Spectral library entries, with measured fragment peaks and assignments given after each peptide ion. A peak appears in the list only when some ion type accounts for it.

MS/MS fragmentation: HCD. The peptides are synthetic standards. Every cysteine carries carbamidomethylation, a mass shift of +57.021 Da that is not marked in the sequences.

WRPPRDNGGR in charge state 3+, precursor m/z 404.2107
112.0870 56 [R-NH3 immonium]; 158.0923 37 [y1-NH3]; 159.0917 198 [W immonium]; 175.1189 81 [y1]; 289.1616 69 [y3]
290.1510 28 [y8+++]; 326.1608 312 [b2-NH3]; 337.6702 27 [y6++]; 342.1841 40 [y9+++]; 343.1873 161 [b2]
347.2011 27 [b5++]; 377.6831 44 [y7-NH3++]; 386.1961 108 [y7++]; 398.2059 25 [precursor-H2O+++]; 398.5366 111 [precursor-NH3+++]
425.7166 37 [y8-H2O++]; 426.2094 192 [y8-NH3++]; 434.7225 999 [y8++]; 440.2362 20 [b3]; 461.7346 19 [b7++]
466.2383 36 [internal-PPRD]; 501.2057 26 [y5-NH3]; 504.2597 191 [y9-NH3++]; 518.2308 101 [y5]; 518.7574 70 [b9++]
754.3588 54 [y7-NH3]
Probability correct: 99%

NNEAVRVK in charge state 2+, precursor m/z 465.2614
129.1022 200 [y1-H2O]; 130.0860 51 [y1-NH3]; 147.1129 121 [y1]; 201.0979 54 [a2]; 212.0663 118 [b2-NH3]
229.0929 283 [b2]; 246.1801 29 [y2]; 341.1086 62 [b3-NH3]; 342.2132 31 [y6-H2O++]; 342.6735 36 [b6++]
358.1353 135 [b3]; 399.7268 56 [y7-NH3++]; 402.2817 124 [y3]; 408.2399 229 [y7++]; 429.1725 59 [b4]
456.2551 61 [precursor-H2O++]; 456.7478 999 [precursor-NH3++]; 501.3498 150 [y4]; 572.3872 417 [y5]; 684.3423 36 [b6]
701.4297 377 [y6]; 783.4100 45 [b7]
Probability correct: 99%

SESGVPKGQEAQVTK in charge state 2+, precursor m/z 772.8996
129.1024 239 [y1-H2O]; 130.0860 62 [y1-NH3]; 147.1129 86 [y1]; 189.0871 51 [a2]; 217.0819 123 [b2]
226.1545 110 [internal-PK]; 230.1493 34 [y2-H2O]; 244.1302 41 [internal-SGV]; 248.1611 175 [y2]; 304.1136 39 [b3]
343.1244 163 [b4-H2O]; 347.2268 69 [y3]; 361.1353 208 [b4]; 432.2096 265 [a5]; 442.1934 116 [b5-H2O]
460.2075 182 [b5]; 534.7857 44 [y10-NH3++]; 543.3029 515 [y10++]; 546.3261 50 [y5]; 599.7886 80 [b12++]
611.3179 49 [internal-PKGQEA]; 621.3505 52 [y12++]; 664.8631 159 [y13++]; 764.3917 40 [precursor-NH3++]; 860.4423 206 [y8]
988.5417 48 [y9]; 1067.5824 52 [y10-H2O]; 1085.5956 999 [y10]; 1241.7009 37 [y12]; 1297.6227 90 [b13]
1328.7258 41 [y13]
Probability correct: 99%